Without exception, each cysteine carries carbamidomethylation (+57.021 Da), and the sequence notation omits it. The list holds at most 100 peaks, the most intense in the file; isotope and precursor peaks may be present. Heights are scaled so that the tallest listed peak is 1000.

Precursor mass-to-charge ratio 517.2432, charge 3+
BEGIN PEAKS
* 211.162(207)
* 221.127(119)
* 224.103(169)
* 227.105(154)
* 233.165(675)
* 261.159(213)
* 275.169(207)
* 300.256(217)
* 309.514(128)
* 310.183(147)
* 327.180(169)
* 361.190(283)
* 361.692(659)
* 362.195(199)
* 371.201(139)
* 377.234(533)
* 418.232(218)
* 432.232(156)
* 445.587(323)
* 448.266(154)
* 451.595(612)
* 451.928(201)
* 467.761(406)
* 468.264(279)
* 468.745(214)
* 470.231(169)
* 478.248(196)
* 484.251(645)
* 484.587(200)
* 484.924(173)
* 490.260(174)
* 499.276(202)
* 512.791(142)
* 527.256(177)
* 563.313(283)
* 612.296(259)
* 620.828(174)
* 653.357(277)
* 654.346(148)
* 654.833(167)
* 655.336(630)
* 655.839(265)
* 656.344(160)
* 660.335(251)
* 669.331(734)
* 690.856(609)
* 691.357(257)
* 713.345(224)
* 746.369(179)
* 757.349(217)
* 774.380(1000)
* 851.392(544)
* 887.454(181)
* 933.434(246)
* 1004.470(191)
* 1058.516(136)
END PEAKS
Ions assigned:
y3	377.234
y4	448.266
y9^2+	512.791
y10^2+	563.313
y11^2+	620.828
y12-H3PO4^2+	655.336
y13-H3PO4^2+	690.856
b10-H3PO4	1004.470
y12-H3PO4^2+ isotope	655.839
y12-H3PO4^2+ 2nd isotope	656.344
y13-H3PO4^2+ isotope	691.357
Candidate peptides: {"AAS(+79.97)DTER(+6.02)DGLAPEK(+4.03)": "99%"}
Modifications: phosphorylation on S3, a heavy SILAC label on R7 and a SILAC label on K14
Monoisotopic mass: 1548.7066 Da
Cleavages seen: 5 of 13
Residues whose order the peaks leave open: A1-S3, E6-L10, P12-K14

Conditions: Sample origin: Homo sapiens. Sample conditions: strain: Jurkat (CD22BBz CAR clone) co-incubated with NALM6; material: cells; time: 15 min co-incubation; extract: phosphopeptides (TiO2 and Fe-NTA enrichment); fraction: high pH fraction 5. Cleavage enzyme: trypsin. The measurements used Q Exactive HF-X as the mass spectrometer and HCD for fragmentation.